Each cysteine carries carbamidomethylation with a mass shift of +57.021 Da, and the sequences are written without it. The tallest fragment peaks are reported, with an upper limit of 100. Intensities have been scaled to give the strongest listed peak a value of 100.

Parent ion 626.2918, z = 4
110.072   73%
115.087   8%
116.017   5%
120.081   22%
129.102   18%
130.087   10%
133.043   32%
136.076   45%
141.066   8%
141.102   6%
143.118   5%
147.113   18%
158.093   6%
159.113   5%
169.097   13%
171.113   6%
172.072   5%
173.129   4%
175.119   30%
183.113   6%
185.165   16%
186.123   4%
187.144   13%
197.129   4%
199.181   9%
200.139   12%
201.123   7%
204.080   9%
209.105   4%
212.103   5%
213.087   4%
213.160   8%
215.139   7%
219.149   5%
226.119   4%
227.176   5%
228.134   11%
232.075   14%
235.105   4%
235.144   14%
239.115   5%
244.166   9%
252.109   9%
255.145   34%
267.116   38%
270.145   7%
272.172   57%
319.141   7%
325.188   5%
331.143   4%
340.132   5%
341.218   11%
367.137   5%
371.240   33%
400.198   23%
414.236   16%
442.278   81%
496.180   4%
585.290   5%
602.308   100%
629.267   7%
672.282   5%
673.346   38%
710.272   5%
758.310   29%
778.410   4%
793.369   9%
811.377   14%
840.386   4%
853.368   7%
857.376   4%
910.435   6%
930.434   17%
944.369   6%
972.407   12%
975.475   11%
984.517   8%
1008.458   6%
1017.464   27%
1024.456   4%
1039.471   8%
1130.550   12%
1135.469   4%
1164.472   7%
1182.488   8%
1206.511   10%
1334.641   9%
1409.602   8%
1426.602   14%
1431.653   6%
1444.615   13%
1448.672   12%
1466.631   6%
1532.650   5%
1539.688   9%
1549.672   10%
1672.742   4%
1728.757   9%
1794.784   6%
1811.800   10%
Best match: YVHNDEVDYAHTLNGTACAVPR (almost certain)
Precursor mass error: -0.5 ppm
Explained intensity: 61%
Backbone bonds with an ion: 16 of 21
Neutral mass: 2501.138 Da
Ion assignments:
ion	m/z
y5	602.308
y4	442.278
immonium H	110.072
y2	272.172
immonium Y	136.076
y6	673.346
y2-NH3	255.145
y3	371.240
immonium C(cam)	133.043
y1	175.119
b6	758.310
b3	400.198
int AC	232.075
a2	235.144
b12-H2O	1426.602
b12	1444.615
int TL-CO	187.144
int LN-CO	200.139
b8	972.407
int LN	228.134
b16-H2O	1811.800
b10	1206.511
int HN	252.109
b13-H2O	1539.688
b15	1728.757
int AC-CO	204.080
b5	629.267
int TL	215.139
int AV	171.113
y1-NH3	158.093
int HT	239.115
int AV-CO	143.118
b11^2+	672.282
int HND	367.137
int NG	172.072
int CAV	331.143
b7	857.376
int VP	197.129
b9	1135.469
y3^2+	186.123
int AH	209.105
int HNDE	496.180

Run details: The study covers Spodoptera frugiperda and Trichoplusia ni. Protease: trypsin. Fragment m/z values are singly charged equivalents where a charge could be assigned, and as recorded otherwise.